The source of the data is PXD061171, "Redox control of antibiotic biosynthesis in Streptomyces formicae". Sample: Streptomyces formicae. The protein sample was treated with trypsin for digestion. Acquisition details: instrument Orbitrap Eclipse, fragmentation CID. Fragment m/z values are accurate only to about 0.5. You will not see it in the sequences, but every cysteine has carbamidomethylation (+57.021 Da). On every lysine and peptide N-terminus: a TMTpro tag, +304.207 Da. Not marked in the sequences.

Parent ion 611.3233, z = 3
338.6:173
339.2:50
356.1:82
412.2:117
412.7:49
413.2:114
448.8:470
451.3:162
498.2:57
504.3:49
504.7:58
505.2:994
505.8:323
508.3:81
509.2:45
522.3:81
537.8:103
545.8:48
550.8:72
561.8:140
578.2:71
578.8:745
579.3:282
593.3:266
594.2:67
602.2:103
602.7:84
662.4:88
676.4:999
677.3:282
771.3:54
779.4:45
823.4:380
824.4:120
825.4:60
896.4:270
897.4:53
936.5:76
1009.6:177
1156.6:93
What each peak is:
* 338.6 = y6++
* 412.2 = y7++
* 448.8 = b5++
* 504.3 = y9++
* 505.2 = b6++
* 508.3 = y4
* 578.8 = b7++
* 579.3 = y5
* 662.4 = b3
* 676.4 = y6
* 677.3 = y6 M+1
* 823.4 = y7
* 824.4 = y7 M+1
* 896.4 = b5
* 897.4 = b5 M+1
* 936.5 = y8
* 1009.6 = b6
* 1156.6 = b7
Rank 1: N[Deamidated]EIYALFPAFADR
Assignment confidence: probable
Runners-up: n/a
Modifications: deamidation on N1
Chemical formula: C80[13C]7H127N17[15N]2O24
Calculated monoisotopic mass: 1830.9477 Da
Matched intensity: 72%
Cleavages seen: 7 of 12
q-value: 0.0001